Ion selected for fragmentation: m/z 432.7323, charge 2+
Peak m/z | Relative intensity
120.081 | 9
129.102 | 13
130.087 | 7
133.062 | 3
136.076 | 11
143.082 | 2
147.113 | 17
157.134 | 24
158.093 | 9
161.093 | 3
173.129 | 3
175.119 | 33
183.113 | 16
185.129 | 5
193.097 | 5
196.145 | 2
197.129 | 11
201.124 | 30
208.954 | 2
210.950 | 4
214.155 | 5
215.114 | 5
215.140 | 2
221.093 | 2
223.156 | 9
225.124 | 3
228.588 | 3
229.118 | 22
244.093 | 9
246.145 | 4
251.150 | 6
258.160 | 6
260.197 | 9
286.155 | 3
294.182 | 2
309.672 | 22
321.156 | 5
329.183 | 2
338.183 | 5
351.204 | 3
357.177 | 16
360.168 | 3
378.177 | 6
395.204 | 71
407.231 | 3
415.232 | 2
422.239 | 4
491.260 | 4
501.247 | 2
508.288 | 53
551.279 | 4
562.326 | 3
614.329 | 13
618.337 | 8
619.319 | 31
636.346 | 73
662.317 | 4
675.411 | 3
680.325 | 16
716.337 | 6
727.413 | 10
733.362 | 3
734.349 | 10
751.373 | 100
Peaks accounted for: 751.373: y6, 636.346: y5, 395.204: y3, 508.288: y4, 175.119: y1, 619.319: y5-NH3, 201.124: a2, 229.118: b2, 357.177: b3, 136.076: immonium Y, 734.349: y6-NH3, 244.093: int. DQ, 158.093: y1-NH3, 378.177: y3-NH3, 338.183: y2, 321.156: y2-NH3, 193.097: int. GY-CO, 491.260: y4-NH3, 733.362: y6-H2O, 221.093: int. GY, 329.183: a3
Likeliest peptide: LDQLGYR - confident
Error: -0.1 ppm
Intensity explained: 64%
Backbone bonds with an ion: 6 of 6
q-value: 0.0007
Precursor neutral mass: 863.450 Da

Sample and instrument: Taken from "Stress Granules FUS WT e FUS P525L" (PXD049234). Source organism: Homo sapiens. Sample conditions: material: stress granule immunoprecipitate; genotype: FUS P525L; treatment: anti-GFP pull-down (GFP-G3BP1); stress: sodium arsenite 0.5 mM. Digested with trypsin. Mass spectrometer: Orbitrap Exploris 480. Fragmentation method: HCD.